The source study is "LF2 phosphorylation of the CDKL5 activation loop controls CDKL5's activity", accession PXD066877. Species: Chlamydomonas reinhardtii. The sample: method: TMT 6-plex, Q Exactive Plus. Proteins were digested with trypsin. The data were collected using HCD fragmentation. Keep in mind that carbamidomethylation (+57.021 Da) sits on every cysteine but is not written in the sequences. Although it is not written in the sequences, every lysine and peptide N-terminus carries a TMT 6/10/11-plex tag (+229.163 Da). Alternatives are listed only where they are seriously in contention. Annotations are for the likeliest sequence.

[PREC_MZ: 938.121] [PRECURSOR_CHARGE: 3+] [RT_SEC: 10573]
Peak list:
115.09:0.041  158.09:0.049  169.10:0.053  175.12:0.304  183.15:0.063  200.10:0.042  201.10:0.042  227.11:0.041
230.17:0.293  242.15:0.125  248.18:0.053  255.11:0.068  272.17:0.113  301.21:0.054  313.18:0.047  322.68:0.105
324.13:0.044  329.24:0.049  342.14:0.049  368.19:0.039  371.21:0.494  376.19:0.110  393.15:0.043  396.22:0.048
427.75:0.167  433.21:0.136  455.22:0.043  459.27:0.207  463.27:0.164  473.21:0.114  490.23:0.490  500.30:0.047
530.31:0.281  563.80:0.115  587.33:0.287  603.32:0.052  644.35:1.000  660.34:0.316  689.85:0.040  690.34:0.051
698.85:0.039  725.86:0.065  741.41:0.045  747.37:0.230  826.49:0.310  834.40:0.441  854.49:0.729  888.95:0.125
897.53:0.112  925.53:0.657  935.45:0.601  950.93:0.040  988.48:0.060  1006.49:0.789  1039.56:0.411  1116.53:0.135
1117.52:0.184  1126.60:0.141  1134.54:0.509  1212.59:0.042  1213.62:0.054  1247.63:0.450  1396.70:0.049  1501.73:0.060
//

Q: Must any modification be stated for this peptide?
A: Yes. Mods: phosphorylation on S14.

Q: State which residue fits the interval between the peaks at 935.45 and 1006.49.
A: gap=71.04; residue=alanine (A); residue mass=71.04

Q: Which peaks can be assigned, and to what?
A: y1 (175.12) | y4 (376.19) | y5 (433.21) | y6 (490.23) | y7 (603.32) | y8 (660.34) | y9 (747.37) | y10 (834.40) | y11 (935.45) | y12 (1006.49) | y13 (1134.54) | y14 (1247.63) | b1 (301.21) | b3 (459.27) | b4 (530.31) | b5 (587.33) | b6 (644.35) | b7 (741.41) | b8 (854.49) | b9 (925.53) | b10 (1039.56) | b11 (1126.60) | b12 (1213.62) | y1-NH3 (158.09) | y6-NH3 (473.21) | y12-H2O (988.48) | y13-H2O (1116.53) | y13-NH3 (1117.52) | y18-H3PO4 (1501.73) | b15-H3PO4 (1396.70) | a8 (826.49) | a9 (897.53) | internal QA (200.10) | internal LQ (242.15) | internal ALQ (313.18) | internal PLAN (396.22) | intact tag (230.17)

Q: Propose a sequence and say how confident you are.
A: AGTAGGPLANSSGS[+79.9663]GALQATSSGLGGGGSR
Match probability: 90%
Next best: AGTAGGPLANSS[+79.9663]GSGALQATSSGLGGGGSR, 10%